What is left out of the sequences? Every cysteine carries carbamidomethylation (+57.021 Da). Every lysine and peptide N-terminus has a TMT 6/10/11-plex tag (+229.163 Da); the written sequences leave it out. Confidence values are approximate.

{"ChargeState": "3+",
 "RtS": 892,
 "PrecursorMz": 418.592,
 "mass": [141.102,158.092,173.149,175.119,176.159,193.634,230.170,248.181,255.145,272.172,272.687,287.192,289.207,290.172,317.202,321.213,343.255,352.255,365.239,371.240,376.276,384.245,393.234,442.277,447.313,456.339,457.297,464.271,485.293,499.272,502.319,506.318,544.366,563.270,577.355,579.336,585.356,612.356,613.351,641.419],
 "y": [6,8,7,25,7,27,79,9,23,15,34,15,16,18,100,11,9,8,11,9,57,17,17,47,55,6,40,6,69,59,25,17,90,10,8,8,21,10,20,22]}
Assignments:
376.276,y1
447.313,y2
544.366,y3
272.687,y3^2
641.419,y4
321.213,y4^2
317.202,b1
485.293,b3
613.351,b4
289.207,a1
457.297,a3
585.356,a4
230.170,whole tag
Proposed peptide: SPAQPPAK
Estimated confidence: 0.99
Competing matches: nothing close
Modifications: only the fixed ones
Formula: C51[13C]8H98N12[15N]2O15
Explained intensity: 59%
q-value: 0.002
Taxon: Rattus norvegicus
Neutral mass: 1252.754 Da
Probably mixed in: M[Oxidation]ADLHAVPR, 3+, precursor 418.90. Ions: y1 175.119, y2 272.172, y3 371.240, y4 442.277, b3 563.270, y5 579.336

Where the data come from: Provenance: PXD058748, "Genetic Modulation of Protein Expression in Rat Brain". The material is from Rattus norvegicus. Sample conditions: material: whole brain. Proteins were subjected to digestion with trypsin. For these measurements the instrument was Orbitrap Fusion and fragmentation was done by HCD.